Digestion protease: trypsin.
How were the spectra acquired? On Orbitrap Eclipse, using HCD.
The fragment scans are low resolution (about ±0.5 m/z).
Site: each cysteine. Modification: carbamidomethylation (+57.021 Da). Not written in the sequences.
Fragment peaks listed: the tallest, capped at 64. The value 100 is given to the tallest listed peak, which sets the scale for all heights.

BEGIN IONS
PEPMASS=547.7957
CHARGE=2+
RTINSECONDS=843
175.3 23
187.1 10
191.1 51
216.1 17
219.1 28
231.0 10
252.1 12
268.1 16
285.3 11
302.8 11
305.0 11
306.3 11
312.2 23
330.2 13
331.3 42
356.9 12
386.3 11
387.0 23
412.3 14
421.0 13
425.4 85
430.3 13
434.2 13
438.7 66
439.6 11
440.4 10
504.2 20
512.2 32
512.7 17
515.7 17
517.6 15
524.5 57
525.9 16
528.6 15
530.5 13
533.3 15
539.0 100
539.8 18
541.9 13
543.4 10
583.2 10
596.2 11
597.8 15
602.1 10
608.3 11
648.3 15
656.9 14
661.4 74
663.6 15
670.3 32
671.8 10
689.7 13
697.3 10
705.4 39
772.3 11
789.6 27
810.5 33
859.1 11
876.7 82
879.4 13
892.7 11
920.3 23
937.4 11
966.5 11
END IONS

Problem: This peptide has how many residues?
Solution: 9 residues in total.

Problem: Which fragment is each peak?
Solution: 175.3 y1 | 312.2 y2 | 425.4 y3 | 524.5 y4 | 661.4 y5 | 331.3 y5++ | 789.6 y6 | 876.7 y7 | 438.7 y7++ | 512.2 y8++ | 219.1 b2 | 306.3 b3 | 434.2 b4 | 670.3 b6 | 191.1 a2 | 539.0 prec-H2O++

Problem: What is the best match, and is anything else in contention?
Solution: AFSQHVLHR
Confidence in the match: confident, 99%

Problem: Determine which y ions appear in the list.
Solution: y1, y2, y3, y4, y5, y6, y7 and y8.